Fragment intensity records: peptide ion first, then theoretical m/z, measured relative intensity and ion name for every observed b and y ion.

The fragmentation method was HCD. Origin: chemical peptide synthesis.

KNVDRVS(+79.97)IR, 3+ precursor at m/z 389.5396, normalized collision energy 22
175.119:130 <y1>;
243.145:20 <b2>;
288.203:350 <y2>;
342.214:20 <b3>;
355.689:110 <y5++>;
413.203:110 <y6++>;
440.208:60 <b7++>;
455.201:40 <y3>;
457.241:60 <b4>;
462.737:350 <y7++>;
519.758:999 <y8++>;
825.398:20 <y6>

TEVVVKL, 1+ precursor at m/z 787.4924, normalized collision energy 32
231.098:410 <b2>;
260.197:310 <y2>;
330.166:999 <b3>;
359.265:190 <y3>;
429.234:639 <b4>;
458.334:50 <y4>;
528.303:130 <b5>;
557.402:60 <y5>

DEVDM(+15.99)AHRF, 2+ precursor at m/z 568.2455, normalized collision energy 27
166.086:30 <y1>;
245.077:999 <b2>;
322.187:330 <y2>;
339.163:90 <y5++>;
344.145:140 <b3>;
396.677:230 <y6++>;
446.211:739 <y7++>;
459.172:130 <b4>;
459.246:290 <y3>;
485.706:320 <b8++>;
510.732:230 <y8++>;
530.283:280 <y4>;
606.208:50 <b5>;
677.319:270 <y5>;
792.346:829 <y6>;
814.304:120 <b7>;
891.414:380 <y7>

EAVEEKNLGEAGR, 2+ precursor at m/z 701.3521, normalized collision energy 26
175.119:40 <y1>;
201.087:320 <b2>;
232.140:40 <y2>;
300.155:240 <b3>;
303.178:350 <y3>;
422.735:40 <y8++>;
429.198:170 <b4>;
432.220:50 <y4>;
487.257:170 <y9++>;
489.242:480 <y5>;
551.778:430 <y10++>;
558.241:190 <b5>;
601.312:799 <y11++>;
602.326:270 <y6>;
636.831:519 <y12++>;
716.369:999 <y7>;
800.378:110 <b7>;
844.464:609 <y8>;
913.463:180 <b8>;
973.506:539 <y9>;
1099.527:110 <b10>;
1102.549:549 <y10>;
1201.617:90 <y11>

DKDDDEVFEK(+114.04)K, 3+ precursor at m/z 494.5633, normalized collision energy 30
147.113:70 <y1>;
244.129:50 <b2>;
295.109:20 <b5++>;
333.184:200 <y4++>;
359.156:60 <b3>;
359.630:60 <b6++>;
382.719:30 <y5++>;
389.251:420 <y2>;
474.183:160 <b4>;
518.293:360 <y3>;
589.210:330 <b5>;
665.362:999 <y4>;
718.253:659 <b6>;
764.430:90 <y5>;
817.321:190 <b7>;
964.389:10 <b8>

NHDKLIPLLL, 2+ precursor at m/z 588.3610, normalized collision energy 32
132.102:170 <y1>;
245.186:619 <y2>;
252.109:380 <b2>;
358.270:30 <y3>;
361.203:50 <b6++>;
367.136:120 <b3>;
409.730:599 <b7++>;
455.323:450 <y4>;
466.272:849 <b8++>;
495.231:100 <b4>;
522.814:230 <b9++>;
531.340:30 <y9++>;
568.407:40 <y5>;
608.315:350 <b5>;
721.399:999 <b6>;
818.452:250 <b7>;
924.613:60 <y8>;
931.536:539 <b8>;
1044.620:100 <b9>

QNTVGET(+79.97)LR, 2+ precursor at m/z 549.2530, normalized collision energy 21
175.119:80 <y1>;
243.109:120 <b2>;
288.203:120 <y2>;
344.156:80 <b3>;
377.678:20 <y6++>;
428.202:40 <y7++>;
443.225:70 <b4>;
469.217:80 <y3>;
485.224:20 <y8++>;
598.260:80 <y4>;
655.281:999 <y5>;
754.349:220 <y6>;
855.397:180 <y7>;
969.440:20 <y8>

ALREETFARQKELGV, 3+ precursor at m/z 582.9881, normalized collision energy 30
118.086:188 <y1>;
175.108:463 <y2>;
185.128:116 <b2>;
288.192:159 <y3>;
341.230:43 <b3>;
350.685:29 <b6++>;
417.234:14 <y4>;
470.272:29 <b4>;
537.788:130 <b9++>;
545.329:29 <y5>;
574.825:145 <y10++>;
599.315:145 <b5>;
601.817:101 <b10++>;
665.865:405 <b11++>;
673.388:29 <y6>;
700.362:116 <b6>;
703.867:58 <y12++>;
730.386:999 <b12++>;
786.928:420 <b13++>;
815.439:261 <b14++>;
847.431:43 <b7>;
900.526:29 <y8>;
918.468:14 <b8>

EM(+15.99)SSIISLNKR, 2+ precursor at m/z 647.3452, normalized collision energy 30
175.119:130 <y1>;
277.085:170 <b2>;
303.214:50 <y2>;
364.117:50 <b3>;
365.732:30 <y6++>;
417.257:110 <y3>;
422.274:20 <y7++>;
451.149:50 <b4>;
465.790:70 <y8++>;
509.306:140 <y9++>;
530.341:120 <y4>;
564.233:30 <b5>;
582.824:70 <y10++>;
617.373:819 <y5>;
677.317:20 <b6>;
730.457:999 <y6>;
843.541:370 <y7>;
930.573:250 <y8>;
1017.605:679 <y9>

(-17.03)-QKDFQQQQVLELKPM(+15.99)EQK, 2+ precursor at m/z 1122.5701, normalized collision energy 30
240.134:30 <b2>;
275.171:60 <y2>;
355.161:50 <b3>;
404.214:40 <y3>;
502.230:80 <b4>;
551.249:40 <y4>;
630.288:220 <b5>;
648.302:999 <y5>;
758.347:150 <b6>;
776.397:290 <y6>;
871.959:20 <y14++>;
886.405:100 <b7>;
889.481:180 <y7>;
945.493:110 <y15++>;
985.488:50 <b16++>;
1003.007:30 <y16++>;
1014.464:140 <b8>;
1018.524:190 <y8>;
1049.517:40 <b17++>;
1113.532:320 <b9>;
1131.608:250 <y9>;
1226.616:140 <b10>;
1230.676:150 <y10>;
1355.659:160 <b11>;
1358.735:110 <y11>;
1468.743:150 <b12>;
1486.793:90 <y12>;
1596.838:190 <b13>;
1614.852:40 <y13>